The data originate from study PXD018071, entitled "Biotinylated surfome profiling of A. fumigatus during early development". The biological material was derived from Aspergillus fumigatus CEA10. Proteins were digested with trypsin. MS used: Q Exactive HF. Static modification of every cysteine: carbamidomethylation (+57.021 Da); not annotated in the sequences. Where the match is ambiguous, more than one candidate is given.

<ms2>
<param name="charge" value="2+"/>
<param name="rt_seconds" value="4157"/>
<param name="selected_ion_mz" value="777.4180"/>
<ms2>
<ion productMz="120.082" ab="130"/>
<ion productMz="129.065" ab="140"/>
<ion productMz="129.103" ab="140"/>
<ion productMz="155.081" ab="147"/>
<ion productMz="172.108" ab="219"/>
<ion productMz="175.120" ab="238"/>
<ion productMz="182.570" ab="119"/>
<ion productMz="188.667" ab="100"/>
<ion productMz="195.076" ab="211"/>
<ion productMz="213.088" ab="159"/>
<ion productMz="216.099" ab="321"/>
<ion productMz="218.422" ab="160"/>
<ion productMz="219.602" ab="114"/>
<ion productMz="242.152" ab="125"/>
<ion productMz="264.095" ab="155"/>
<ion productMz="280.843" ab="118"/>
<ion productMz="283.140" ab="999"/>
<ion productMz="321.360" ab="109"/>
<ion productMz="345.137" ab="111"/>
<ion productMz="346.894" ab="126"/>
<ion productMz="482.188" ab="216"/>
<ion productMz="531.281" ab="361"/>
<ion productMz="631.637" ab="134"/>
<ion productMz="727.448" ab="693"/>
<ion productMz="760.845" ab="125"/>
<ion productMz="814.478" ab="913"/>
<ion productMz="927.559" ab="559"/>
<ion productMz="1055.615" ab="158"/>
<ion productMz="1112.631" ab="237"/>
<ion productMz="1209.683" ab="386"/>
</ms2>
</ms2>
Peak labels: 175.120 -> y1+ +R; 727.448 -> y7+; 814.478 -> y8+ +S; 927.559 -> y9+ +I; 1055.615 -> y10+ +Q; 1112.631 -> y11+ +G; 1209.683 -> y12+ +P; 345.137 -> b3+ +[+42.0106]-STN; 213.088 -> b2-H2O+; 482.188 -> b5-NH3+; 129.065 -> int. AG; 155.081 -> int. PG; 216.099 -> int. TN; 283.140 -> int. PGQ
Putative peptide: [+42.0106]-STNPGQISPLAGITR (99%)
Mods: acetylation on the N-terminus
Molecular formula: C66H112N20O23
Theoretical neutral mass: 1552.8209 Da
Precursor error: +0.3 ppm
Backbone bonds with an ion: 7 of 14
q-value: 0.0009
Protein match: Uncharacterized protein (KXV57_003119, A0A229XXJ0)
Location: 2-16
Protein's organism: Aspergillus fumigatus
Order not shown by the fragments: S1-N3, P9-T14